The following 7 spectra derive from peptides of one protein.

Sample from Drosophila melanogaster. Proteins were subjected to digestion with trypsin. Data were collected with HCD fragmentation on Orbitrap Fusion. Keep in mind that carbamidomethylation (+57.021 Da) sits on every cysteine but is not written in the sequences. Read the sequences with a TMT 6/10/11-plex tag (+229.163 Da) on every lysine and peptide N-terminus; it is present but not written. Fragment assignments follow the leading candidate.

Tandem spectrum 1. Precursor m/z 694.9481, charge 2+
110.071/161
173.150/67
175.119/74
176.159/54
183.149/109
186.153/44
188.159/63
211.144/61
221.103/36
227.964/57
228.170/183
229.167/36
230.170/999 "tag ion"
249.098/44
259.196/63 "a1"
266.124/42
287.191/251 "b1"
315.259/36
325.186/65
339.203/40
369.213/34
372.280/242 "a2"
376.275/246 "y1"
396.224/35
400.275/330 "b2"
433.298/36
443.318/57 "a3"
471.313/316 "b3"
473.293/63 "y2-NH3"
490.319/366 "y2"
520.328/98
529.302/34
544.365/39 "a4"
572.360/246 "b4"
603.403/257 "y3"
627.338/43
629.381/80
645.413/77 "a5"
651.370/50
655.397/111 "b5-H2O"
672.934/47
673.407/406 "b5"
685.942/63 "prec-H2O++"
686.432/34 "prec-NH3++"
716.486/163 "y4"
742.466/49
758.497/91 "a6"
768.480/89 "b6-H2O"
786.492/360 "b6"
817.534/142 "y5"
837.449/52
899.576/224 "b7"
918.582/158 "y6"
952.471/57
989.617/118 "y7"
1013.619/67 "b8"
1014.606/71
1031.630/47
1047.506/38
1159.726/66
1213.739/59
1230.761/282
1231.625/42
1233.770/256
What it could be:
1) GLATTLINK (confident, 99%)

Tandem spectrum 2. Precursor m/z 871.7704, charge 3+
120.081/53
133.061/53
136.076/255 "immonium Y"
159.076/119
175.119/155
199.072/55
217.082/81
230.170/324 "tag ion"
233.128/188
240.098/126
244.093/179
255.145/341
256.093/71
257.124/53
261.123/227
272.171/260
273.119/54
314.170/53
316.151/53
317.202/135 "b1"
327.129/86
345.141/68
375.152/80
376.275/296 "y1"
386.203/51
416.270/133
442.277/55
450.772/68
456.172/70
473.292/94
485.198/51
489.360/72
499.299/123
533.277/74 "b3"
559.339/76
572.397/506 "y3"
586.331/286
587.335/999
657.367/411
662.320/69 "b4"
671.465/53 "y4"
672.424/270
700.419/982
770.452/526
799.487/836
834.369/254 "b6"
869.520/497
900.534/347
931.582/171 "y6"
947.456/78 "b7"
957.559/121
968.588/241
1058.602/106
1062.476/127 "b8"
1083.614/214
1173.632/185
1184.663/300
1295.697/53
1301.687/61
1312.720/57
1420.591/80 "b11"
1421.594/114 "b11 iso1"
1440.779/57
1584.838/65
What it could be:
1) SSEEGDLDNEDYVPYVPVK (confident, 99%)

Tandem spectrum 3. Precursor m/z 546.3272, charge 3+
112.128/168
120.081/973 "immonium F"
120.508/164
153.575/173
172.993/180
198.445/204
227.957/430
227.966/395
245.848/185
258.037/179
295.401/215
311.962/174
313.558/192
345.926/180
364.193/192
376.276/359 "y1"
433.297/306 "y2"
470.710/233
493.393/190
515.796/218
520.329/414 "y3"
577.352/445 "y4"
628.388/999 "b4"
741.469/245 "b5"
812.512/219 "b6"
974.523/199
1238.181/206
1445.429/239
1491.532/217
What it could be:
1) DLIGIAFTGSGK (confident, 99%)

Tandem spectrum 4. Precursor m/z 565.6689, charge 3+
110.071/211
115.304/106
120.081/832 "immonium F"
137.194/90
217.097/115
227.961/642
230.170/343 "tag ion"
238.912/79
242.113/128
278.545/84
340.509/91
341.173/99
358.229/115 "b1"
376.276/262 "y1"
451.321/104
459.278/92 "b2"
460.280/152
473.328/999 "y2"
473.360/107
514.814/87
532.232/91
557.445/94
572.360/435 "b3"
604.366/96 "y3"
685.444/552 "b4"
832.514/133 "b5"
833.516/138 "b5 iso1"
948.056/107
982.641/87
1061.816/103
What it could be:
1) QTLLFSATMPK (confident, 99%)

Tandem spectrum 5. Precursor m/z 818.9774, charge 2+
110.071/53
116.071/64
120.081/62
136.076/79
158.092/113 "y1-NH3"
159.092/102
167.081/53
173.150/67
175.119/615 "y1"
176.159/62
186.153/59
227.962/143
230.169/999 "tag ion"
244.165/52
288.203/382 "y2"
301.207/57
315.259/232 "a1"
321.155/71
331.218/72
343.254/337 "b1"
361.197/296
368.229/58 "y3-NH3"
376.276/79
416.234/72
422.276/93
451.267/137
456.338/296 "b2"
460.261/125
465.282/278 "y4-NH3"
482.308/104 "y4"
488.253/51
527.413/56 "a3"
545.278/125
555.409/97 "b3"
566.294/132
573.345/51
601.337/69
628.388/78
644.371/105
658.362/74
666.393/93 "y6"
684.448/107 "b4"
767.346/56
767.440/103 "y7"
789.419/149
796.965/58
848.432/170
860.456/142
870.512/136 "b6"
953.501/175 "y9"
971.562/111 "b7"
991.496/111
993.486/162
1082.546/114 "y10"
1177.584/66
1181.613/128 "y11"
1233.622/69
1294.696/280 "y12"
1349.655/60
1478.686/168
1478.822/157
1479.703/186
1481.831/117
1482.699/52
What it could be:
1) ILVEGETPSPPIR (confident, 99%)

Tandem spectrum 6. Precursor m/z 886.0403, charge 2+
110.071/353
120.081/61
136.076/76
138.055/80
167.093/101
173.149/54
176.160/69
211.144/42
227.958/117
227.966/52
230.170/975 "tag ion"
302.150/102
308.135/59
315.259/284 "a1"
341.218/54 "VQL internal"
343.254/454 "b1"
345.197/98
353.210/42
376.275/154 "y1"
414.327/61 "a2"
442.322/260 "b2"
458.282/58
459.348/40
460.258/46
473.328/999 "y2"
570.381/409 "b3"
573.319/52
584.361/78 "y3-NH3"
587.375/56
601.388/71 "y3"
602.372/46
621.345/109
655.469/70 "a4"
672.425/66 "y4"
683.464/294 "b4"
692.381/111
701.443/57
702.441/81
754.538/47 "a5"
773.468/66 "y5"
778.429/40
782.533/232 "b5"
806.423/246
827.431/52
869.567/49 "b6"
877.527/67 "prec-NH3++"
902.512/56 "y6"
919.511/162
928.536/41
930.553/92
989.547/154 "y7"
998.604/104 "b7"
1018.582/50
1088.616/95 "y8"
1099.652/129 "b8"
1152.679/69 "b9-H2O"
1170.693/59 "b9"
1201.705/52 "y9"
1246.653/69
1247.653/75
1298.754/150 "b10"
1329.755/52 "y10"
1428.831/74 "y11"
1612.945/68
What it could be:
1) IVQLVSETAQPK (confident, 99%)

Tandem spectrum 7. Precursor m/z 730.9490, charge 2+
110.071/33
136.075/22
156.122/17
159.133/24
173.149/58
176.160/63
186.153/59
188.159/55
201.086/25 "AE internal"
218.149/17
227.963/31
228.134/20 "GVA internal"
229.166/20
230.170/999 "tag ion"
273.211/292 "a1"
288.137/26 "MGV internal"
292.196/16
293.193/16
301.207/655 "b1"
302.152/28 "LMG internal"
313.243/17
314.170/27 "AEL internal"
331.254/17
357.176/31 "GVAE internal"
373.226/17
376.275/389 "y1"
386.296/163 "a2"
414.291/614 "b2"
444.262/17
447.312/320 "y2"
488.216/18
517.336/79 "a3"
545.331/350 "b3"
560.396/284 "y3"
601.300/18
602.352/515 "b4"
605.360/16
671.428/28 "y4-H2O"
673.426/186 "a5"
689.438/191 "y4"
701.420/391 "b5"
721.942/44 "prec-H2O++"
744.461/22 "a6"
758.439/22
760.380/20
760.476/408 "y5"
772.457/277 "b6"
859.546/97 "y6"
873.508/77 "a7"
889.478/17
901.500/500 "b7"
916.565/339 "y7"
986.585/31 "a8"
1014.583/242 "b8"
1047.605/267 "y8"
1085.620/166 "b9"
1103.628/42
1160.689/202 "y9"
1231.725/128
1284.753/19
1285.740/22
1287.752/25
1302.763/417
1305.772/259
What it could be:
1) ALMGVAELAK (confident, 99%)

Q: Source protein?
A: ATP-dependent RNA helicase abstrakt (abs, Q9V3C0).

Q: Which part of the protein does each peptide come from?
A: SSEEGDLDNEDYVPYVPVK (13-31), IVQLVSETAQPK (44-55), ALMGVAELAK (121-130), ILVEGETPSPPIR (165-177), DLIGIAFTGSGK (216-227), QTLLFSATMPK (366-376), GLATTLINK (526-534).

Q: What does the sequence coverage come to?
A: Coverage = 86/619 residues = 14%.